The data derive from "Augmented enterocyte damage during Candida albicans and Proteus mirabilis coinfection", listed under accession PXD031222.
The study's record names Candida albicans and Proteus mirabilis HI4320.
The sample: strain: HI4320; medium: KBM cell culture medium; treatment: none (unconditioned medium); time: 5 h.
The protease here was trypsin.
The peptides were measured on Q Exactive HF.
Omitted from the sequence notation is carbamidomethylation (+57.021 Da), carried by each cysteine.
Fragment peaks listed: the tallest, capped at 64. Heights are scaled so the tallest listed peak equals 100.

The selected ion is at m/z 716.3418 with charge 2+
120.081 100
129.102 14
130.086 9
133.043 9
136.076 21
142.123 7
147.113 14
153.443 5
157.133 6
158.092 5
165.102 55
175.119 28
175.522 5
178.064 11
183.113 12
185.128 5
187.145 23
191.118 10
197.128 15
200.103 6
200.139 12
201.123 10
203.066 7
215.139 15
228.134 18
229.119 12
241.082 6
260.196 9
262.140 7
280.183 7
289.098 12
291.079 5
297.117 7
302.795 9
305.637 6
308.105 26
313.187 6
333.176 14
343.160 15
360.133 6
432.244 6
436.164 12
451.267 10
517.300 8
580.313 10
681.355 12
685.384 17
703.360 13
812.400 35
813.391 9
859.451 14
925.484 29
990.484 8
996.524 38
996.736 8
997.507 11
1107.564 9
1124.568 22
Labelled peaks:
* 120.081 = immonium F
* 133.043 = immonium C(cam)
* 136.076 = immonium Y
* 157.133 = internal AL-CO
* 158.092 = y1-NH3+
* 175.119 = y1+
* 185.128 = internal AL
* 200.103 = internal QA
* 289.098 = internal CQ
* 308.105 = b2+
* 313.187 = internal QAL
* 360.133 = internal CQA
* 436.164 = b3+
* 451.267 = y3+
* 580.313 = y4+
* 681.355 = y5+
* 812.400 = y6+
* 925.484 = y7+
* 996.524 = y8+
* 1107.564 = y9-NH3+
* 1124.568 = y9+
Call: FCQALMTELYR
Reliability: confident, 99%
Also possible: nothing close
Precursor error: +0.3 ppm
Share of listed intensity explained: 48%
Bonds covered: 8 of 10
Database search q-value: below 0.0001
Taxon: Proteus mirabilis
Neutral mass: 1430.669 Da
Order not shown by the fragments: F1-C2, L9-Y10